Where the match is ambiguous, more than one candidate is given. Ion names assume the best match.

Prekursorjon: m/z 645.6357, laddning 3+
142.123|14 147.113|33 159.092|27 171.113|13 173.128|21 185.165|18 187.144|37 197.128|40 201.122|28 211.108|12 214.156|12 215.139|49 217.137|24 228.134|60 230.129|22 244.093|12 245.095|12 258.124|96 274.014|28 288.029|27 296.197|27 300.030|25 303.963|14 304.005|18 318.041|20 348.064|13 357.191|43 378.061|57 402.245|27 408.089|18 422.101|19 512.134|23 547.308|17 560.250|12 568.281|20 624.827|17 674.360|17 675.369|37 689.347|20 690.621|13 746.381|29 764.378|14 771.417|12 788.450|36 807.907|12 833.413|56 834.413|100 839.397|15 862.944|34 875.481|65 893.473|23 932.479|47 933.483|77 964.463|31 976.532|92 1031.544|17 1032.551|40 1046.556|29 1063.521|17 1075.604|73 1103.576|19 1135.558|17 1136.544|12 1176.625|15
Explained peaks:
147.113: y1 +K
674.360: y5
1135.558: y9
568.281: y9 2+
624.827: y10 2+ +I
689.347: y11 2+ +E
839.397: y14 2+ +GNE
Peptide call: AGEGNEEISNM(+15.99)IHNYIK (prob. 90%)
Calculated mass: 1933.8840 Da | Precursor mass error: +0.7 ppm | Intensity explained: 7% | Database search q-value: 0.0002 | Taxon: Bos taurus | Measured neutral mass: 1933.885 Da | Order not fixed by the main ion series: A1-E3, G4-E6, S9-I12, H13-I16
Further peaks fit a co-eluting peptide: WAVVSGATDGIGR, 2+, precursor 644.84. Ions: b2 258.124, b3 357.191, y4 402.245, y8 746.381, y9 833.413, y10 932.479, y11 1031.544

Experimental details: Species: Bos taurus. Recorded for this sample: material: hypothalamic arcuate nucleus. Peptides were produced with trypsin as the protease. Spectra were recorded on Q Exactive HF using HCD fragmentation.